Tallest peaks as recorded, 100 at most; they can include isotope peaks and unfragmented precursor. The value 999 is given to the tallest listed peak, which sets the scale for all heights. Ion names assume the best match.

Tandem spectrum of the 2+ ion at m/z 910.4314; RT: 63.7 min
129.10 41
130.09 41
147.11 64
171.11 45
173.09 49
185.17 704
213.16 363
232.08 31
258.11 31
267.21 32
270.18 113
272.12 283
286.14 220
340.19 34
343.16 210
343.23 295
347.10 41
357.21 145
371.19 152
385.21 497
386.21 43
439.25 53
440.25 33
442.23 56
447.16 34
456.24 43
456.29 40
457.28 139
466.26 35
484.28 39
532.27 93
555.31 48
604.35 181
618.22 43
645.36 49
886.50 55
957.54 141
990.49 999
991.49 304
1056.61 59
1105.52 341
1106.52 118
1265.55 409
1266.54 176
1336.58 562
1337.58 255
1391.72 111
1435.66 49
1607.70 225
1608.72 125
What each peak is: 129.10: y1-H2O, 130.09: y1-NH3, 147.11: y1, 171.11: internal-IG, 185.17: a2, 213.16: b2, 232.08: internal-AC(cam), 270.18: b3, 272.12: internal-GDV, 286.14: internal-IGD, 343.16: internal-GDVA, 343.23: y3, 347.10: internal-AC(cam)D, 357.21: a4, 385.21: b4, 386.21: b4 iso1, 440.25: y4-NH3, 456.29: a5, 457.28: y4, 466.26: b5-H2O, 484.28: b5, 555.31: b6, 604.35: y5, 990.49: y9, 991.49: y9 iso1, 1105.52: y10, 1106.52: y10 iso1, 1265.55: y11, 1336.58: y12, 1337.58: y12 iso1, 1435.66: y13, 1607.70: y15
Likeliest peptide: VIGDVAC(cam)DPSSDFNPVK - 99%
Modified residues: carbamidomethylation on C7 | Formula: C78H122N20O28S | Bond coverage: 11 of 16 | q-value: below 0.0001 | Protein match: Saccharopine dehydrogenase [NAD(+), L-lysine-forming] (Pden_2709, A1B5J9) | Position in protein: 261-277 | Species: Paracoccus denitrificans | Measured neutral mass: 1818.848 Da | Stretches of unproven order: V1-I2, P9-D12, P15-V16
Further peaks fit a co-eluting peptide: TAEQDGYVALQLGAGEAK, 2+, precursor 910.95. Ions: 173.09: b2, 532.27: y6, 645.36: y7, 886.50: y9, 957.54: y10, 1056.61: y11, 1391.72: y14

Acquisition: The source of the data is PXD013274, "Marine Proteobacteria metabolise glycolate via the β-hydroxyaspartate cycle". The sample analysed here came from Paracoccus denitrificans PD1222. Sample conditions: strain: PD1222; material: cells; time: mid-exponential phase; extract: SDS lysate, tryptic peptides (SP3). The peptides come from proteins digested with trypsin. MS/MS acquired on Q Exactive.